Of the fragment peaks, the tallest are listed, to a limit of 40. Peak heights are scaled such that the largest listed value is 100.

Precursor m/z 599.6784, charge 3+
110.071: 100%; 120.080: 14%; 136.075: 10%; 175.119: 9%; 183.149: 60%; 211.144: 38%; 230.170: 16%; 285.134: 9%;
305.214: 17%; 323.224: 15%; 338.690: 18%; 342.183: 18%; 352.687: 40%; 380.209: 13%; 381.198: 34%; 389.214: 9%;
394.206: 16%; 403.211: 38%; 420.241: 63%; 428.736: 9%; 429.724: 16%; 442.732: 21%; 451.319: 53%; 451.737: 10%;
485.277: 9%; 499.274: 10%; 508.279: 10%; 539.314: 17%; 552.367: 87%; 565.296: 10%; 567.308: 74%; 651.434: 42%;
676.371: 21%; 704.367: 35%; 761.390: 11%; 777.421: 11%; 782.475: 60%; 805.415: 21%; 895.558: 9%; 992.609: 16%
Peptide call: [+304.2071]-DFHTPIMVTK[+304.2071] (firm, 99%)
Modifications: a TMTpro tag on the N-terminus and a TMTpro tag on K10 | Molecular formula: C70[13C]14H135N15[15N]4O21S | Error: -1.0 ppm | Intensity explained: 83% | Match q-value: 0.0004 | Protein: PDZ and LIM domain protein 2 (PDLIM2, Q96JY6) | Location: 22-31
Fragment assignments: {"imm. H": 110.07, "y2": 552.37, "b2": 567.31, "b1": 420.24, "y4": 782.48, "internal PI-CO": 183.15, "y1": 451.32, "y3": 651.43, "b3++": 352.69, "b4++": 403.21, "internal PI": 211.14, "b3": 704.37, "b5-H2O++": 442.73, "a3": 676.37, "b4": 805.42, "internal PIM": 342.18, "whole tag": 305.21, "a2": 539.31, "y6": 992.61, "b4-H2O++": 394.21, "imm. F": 120.08, "a4": 777.42, "b6++": 508.28, "b5++": 451.74, "b6-H2O++": 499.27, "y5": 895.56, "internal FH": 285.13}

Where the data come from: The sample material stems from Homo sapiens. Enzymatic digestion was performed using trypsin. Measured on Orbitrap Exploris 480 (HCD).